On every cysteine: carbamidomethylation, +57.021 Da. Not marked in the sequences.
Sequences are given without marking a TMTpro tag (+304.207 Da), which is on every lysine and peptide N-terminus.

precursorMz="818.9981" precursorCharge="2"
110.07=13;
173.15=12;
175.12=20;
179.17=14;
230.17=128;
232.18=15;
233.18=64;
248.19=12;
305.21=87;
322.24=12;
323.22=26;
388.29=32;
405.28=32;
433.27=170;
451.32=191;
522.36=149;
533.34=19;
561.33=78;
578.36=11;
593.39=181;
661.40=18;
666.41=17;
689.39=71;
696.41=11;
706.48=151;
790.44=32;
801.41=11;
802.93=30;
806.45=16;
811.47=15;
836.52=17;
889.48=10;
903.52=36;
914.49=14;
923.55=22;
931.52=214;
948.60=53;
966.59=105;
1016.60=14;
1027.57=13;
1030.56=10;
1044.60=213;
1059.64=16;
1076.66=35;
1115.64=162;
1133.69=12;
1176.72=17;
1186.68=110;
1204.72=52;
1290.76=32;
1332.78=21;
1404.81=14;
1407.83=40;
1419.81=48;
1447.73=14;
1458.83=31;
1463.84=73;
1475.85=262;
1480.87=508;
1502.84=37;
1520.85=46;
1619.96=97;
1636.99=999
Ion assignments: 305.21 = intact tag, 405.28 = a1+, 433.27 = b1+, 451.32 = y1+, 522.36 = y2+, 533.34 = a2+, 561.33 = b2+, 593.39 = y3+, 661.40 = a3+, 689.39 = b3+, 706.48 = y4+, 801.41 = b4-NH3+, 903.52 = a5+, 914.49 = b5-NH3+, 931.52 = b5+, 948.60 = y6+, 1016.60 = a6+, 1027.57 = b6-NH3+, 1044.60 = b6+, 1059.64 = y7-NH3+, 1076.66 = y7+, 1115.64 = b7+, 1186.68 = b8+, 1204.72 = y8+, 1636.99 = precursor+
Ranking:
- QQQEILAAK [0.99]
Mods: only the fixed ones
Chemical formula: C60[13C]14H127N15[15N]4O21
Calculated monoisotopic mass: 1635.9805 Da
Error: +0.7 ppm
Backbone bonds with an ion: 7 of 8
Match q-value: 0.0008
From protein: COP9 signalosome complex subunit 5 (COPS5, A0A9F2QX98)
Location: 38-46
Taxon: Python bivittatus
Order not shown by the fragments: E4-I5

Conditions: The sample is from Python bivittatus. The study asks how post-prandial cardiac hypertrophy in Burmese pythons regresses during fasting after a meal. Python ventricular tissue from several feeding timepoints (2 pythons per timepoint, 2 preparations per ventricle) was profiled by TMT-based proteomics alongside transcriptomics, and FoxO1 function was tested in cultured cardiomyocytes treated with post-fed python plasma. Recorded for this sample: material: heart ventricle tissue; mixed: pooled feeding timepoints (TMT multiplex). The digesting enzyme was trypsin. These spectra were measured on Q Exactive HF-X. Where isotope peaks gave a fragment's charge, it was converted to its singly charged m/z.